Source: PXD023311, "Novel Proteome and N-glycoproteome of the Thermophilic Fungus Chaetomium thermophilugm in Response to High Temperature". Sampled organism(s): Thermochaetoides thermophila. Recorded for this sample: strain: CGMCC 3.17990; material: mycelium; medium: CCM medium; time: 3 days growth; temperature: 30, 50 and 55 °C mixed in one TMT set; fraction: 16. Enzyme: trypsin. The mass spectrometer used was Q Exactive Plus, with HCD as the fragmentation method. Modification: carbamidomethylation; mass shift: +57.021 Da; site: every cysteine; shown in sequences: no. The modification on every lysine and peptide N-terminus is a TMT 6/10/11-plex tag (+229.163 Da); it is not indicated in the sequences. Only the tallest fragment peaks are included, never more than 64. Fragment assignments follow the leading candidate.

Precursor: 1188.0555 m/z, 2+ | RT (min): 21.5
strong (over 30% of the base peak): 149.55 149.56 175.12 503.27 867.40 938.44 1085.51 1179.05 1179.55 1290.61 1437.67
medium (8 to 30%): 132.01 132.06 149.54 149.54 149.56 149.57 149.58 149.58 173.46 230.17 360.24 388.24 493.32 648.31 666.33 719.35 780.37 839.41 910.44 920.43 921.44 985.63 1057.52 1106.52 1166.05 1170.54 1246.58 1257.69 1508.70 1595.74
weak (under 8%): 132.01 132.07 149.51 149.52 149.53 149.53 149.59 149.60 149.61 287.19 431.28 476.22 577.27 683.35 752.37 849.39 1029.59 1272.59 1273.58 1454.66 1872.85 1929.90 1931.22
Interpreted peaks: 175.12 y1+ | 476.22 y3+ | 577.27 y4+ | 648.31 y5+ | 719.35 y6+ | 921.44 y8+ | 1106.52 y10+ | 1290.61 y12+ | 1437.67 y13+ | 1508.70 y14+ | 1595.74 y15+ | 1872.85 y17+ | 287.19 b1+ | 388.24 b2+ | 503.27 b3+ | 666.33 b4+ | 780.37 b5+ | 867.40 b6+ | 938.44 b7+ | 1085.51 b8+ | 1454.66 b12+ | 1272.59 y12-H2O+ | 1273.58 y12-NH3+ | 849.39 b6-H2O+ | 920.43 b7-H2O+ | 360.24 a2+ | 752.37 a5+ | 839.41 a6+ | 910.44 a7+ | 1057.52 a8+ | 1179.05 p-H2O++ | 1179.55 p-NH3++ | 230.17 intact tag
Best hit: GTDYNSAFPSGQTTAATWDR, high, 99%
PTMs: only the fixed ones
Formula: C100[13C]4H152N27[15N]O36
Monoisotopic mass: 2374.1029 Da
Mass error: -2.7 ppm
Bonds covered: 15 of 19
Protein: Beta-glucosidase cel3A (CTHT_0022080, G0S404)
Organism: Chaetomium thermophilum
Precursor neutral mass: 2374.096 Da